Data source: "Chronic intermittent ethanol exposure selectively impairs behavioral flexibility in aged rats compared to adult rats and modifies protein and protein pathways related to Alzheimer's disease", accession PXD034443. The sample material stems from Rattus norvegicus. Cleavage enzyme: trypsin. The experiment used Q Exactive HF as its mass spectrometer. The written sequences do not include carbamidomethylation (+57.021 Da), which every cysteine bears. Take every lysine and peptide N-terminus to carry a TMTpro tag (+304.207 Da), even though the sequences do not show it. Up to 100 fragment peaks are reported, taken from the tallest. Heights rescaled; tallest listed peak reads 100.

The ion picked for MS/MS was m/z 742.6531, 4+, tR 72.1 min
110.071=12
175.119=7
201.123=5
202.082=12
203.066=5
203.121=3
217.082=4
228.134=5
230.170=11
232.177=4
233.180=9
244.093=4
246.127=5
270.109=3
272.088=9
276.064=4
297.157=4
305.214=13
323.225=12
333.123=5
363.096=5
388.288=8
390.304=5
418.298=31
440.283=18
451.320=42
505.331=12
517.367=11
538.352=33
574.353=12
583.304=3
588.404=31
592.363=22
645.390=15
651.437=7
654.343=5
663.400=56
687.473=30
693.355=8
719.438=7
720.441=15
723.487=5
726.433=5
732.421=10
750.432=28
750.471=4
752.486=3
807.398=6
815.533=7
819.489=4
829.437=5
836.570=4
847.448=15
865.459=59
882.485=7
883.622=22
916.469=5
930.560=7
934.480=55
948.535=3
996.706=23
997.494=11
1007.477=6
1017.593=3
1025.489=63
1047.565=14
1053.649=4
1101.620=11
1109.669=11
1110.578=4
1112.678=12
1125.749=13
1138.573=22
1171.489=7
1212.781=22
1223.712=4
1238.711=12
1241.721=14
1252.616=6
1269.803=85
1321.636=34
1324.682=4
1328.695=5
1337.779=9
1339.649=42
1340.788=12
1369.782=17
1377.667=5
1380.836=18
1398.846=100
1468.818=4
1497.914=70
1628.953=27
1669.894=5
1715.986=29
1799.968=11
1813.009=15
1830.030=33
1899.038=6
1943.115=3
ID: ISSASDCINSMVEGSELKK, firm, 99%
Monoisotopic mass: 2966.5874 Da
Mass error: -1.4 ppm
Share of listed intensity explained: 64%
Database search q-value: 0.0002
Organism: Rattus norvegicus
Precursor neutral mass: 2966.583 Da
Stretches of unproven order: none
Labelled peaks: 202.082 = internal-NS; 203.066 = internal-SD; 217.082 = internal-SE; 228.134 = internal-IN; 276.064 = internal-DC; 305.214 = cleaved tag; 333.123 = internal-NSM; 363.096 = internal-SDC; 390.304 = a1; 418.298 = b1; 451.320 = y1; 505.331 = b2; 574.353 = b3-H2O; 592.363 = b3; 645.390 = b4-H2O; 663.400 = b4; 732.421 = b5-H2O; 750.432 = b5; 847.448 = b6-H2O; 865.459 = b6; 883.622 = y2; 996.706 = y3; 997.494 = a7; 1007.477 = b7-H2O; 1025.489 = b7; 1110.578 = a8; 1125.749 = y4; 1138.573 = b8; 1212.781 = y5; 1252.616 = b9; 1269.803 = y6; 1321.636 = b10-H2O; 1339.649 = b10; 1380.836 = y7-H2O; 1398.846 = y7; 1497.914 = y8; 1628.953 = y9; 1715.986 = y10; 1813.009 = y11-NH3; 1830.030 = y11; 1943.115 = y12